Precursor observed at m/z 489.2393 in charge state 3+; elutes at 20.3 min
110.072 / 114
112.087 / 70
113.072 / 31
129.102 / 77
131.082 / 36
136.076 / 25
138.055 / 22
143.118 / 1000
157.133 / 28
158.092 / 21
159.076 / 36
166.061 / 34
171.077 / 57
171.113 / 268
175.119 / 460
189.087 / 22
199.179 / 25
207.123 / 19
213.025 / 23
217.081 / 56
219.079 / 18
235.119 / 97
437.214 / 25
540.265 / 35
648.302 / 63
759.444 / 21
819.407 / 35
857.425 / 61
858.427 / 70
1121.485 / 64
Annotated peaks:
175.119  y1 +R
437.214  y3 +FD
540.265  y9 2+
648.302  y11 2+ +TD
171.113  b2 +AV
158.092  y1-NH3
819.407  y7-NH3
143.118  a2
189.087  int(TD-CO)
217.081  int(TD)
112.087  immonium R-NH3
Match: AVTDNEGSVRFDR [0.90]
Molecular formula: C60H96N20O23 | Calculated monoisotopic mass: 1464.6957 Da | Mass error: +0.2 ppm | Explained intensity: 71% | Bond coverage: 4 of 12 | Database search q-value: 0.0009 | Protein match: Tryptophan--tRNA ligase (trpS, A0AAJ5VDB3) | Residues: 225-237

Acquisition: Taxonomy: Microbacterium sp. The digest was prepared with trypsin. Acquired on Q Exactive HF.